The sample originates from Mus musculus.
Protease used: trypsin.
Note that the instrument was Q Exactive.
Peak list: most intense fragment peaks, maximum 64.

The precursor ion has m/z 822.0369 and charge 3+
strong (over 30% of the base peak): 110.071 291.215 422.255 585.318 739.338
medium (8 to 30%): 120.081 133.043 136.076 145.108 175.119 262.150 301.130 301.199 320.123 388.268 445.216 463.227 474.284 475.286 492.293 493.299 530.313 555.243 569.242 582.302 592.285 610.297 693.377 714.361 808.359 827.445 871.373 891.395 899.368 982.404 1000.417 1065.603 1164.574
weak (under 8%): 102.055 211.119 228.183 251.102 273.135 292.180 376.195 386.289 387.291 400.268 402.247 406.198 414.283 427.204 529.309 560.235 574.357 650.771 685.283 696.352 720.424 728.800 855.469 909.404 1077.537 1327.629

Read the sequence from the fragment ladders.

The neutral mass is 2463.089 Da for the 3+ precursor at m/z 822.0369.

The y-ion series, read from the C-terminus, with a start of 19.018 (water plus a proton):
y1 291.215: +272.197 = K(+144.10)
y2 422.255: +131.040 = M
y3 585.318: +163.063 = Y
y4 714.361: +129.043 = E
y5 827.445: +113.084 = L/I
y7 1077.537: +250.092 = a mass that would fit S + Y
y8 1164.574: +87.037 = S
y9 1327.629: +163.055 = Y
Beyond the last y ion, up to the whole peptide (MH+): 1136.47 = an unassigned stretch

From a start of one proton (1.007), the b ions read from the N-terminal end:
b(n) 376.195: +375.188 = a mass that would fit A + C(+57.02), after taking off the terminal +144.10
b(n) 463.227: +87.032 = S
b(n) 610.297: +147.070 = F
b(n) 739.338: +129.041 = E
b(n) 899.368: +160.030 = C(+57.02)
b(n) 1000.417: +101.049 = T

b 1000.417 plus y 1327.629 differs from the neutral mass plus two protons by 137.06 = H

These steps get as far as <gap 375.188>SFEC[+57.0215]THYS<gap 250.092>LEYMK[+144.1021], leaving the gaps open. L is written for L/I.

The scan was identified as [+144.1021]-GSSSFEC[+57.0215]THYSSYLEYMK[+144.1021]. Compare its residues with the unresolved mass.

- [+144.1021]-GSS: calculated 375.188, observed 375.188
- SY: calculated 250.095, observed 250.092
Calculated mass 2463.097 Da; observed 2463.089 Da.

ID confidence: secure, 99%
Fragment assignments: Imm-E = 102.055, Imm-H = 110.071, Imm-F = 120.081, Imm-C(cam) = 133.043, Imm-Y = 136.076, whole tag = 145.108, int. YS = 251.102, int. HY-CO = 273.135, y1 = 291.215, int. HY = 301.130, b3 = 376.195, int. YLE = 406.198, y2 = 422.255, b4-H2O = 445.216, b4 = 463.227, b9-H2O^2+ = 560.235, b9^2+ = 569.242, a5 = 582.302, y3 = 585.318, b5-H2O = 592.285, b5 = 610.297, b10^2+ = 650.771, b11-H2O^2+ = 685.283, y4-H2O = 696.352, y4 = 714.361, b12-H2O^2+ = 728.800, b6 = 739.338, y5 = 827.445, a7 = 871.373, b7 = 899.368, b8-H2O = 982.404, b8 = 1000.417, y7 = 1077.537, y8 = 1164.574, y9 = 1327.629